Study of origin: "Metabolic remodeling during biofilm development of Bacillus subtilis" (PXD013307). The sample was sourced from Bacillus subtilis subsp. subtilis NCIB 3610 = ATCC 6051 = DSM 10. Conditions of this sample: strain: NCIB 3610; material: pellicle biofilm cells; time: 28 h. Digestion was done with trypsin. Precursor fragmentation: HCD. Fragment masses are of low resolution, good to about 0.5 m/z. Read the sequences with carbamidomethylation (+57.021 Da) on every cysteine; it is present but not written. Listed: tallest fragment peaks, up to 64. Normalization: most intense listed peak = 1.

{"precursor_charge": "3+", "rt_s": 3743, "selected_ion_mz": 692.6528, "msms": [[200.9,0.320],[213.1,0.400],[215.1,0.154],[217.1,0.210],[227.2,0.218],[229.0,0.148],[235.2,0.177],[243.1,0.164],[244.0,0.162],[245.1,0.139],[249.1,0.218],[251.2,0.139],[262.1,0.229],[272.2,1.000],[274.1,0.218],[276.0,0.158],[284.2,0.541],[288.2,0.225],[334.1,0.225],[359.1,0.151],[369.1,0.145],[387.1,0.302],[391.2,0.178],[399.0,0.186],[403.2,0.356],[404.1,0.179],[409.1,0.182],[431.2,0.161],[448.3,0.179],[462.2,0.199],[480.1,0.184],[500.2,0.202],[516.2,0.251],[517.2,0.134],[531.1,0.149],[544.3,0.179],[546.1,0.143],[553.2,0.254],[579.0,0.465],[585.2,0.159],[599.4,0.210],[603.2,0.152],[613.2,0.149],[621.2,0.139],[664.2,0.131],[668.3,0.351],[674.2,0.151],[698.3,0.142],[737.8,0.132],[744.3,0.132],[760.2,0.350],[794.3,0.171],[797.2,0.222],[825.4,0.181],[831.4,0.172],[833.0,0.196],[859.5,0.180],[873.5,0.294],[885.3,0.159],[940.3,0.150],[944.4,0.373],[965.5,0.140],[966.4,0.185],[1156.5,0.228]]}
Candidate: LCLETVWETFEDGGYTR (prob. 99%)
PTMs: only the fixed ones; Intensity explained: 16%; Protein: Polyketide synthase PksR (pksR, O31784); Species: Bacillus subtilis; Measured neutral mass: 2074.937 Da; Stretches of unproven order: L1-C2, E4-T9, G13-Y15, T16-R17
Fragment assignments:
274.1 → b_2
276.0 → y_2
359.1 → a_3 or b_6²⁺
387.1 → b_3
516.2 → b_4 or b_8²⁺
553.2 → y_5
668.3 → y_6
797.2 → y_7
944.4 → y_8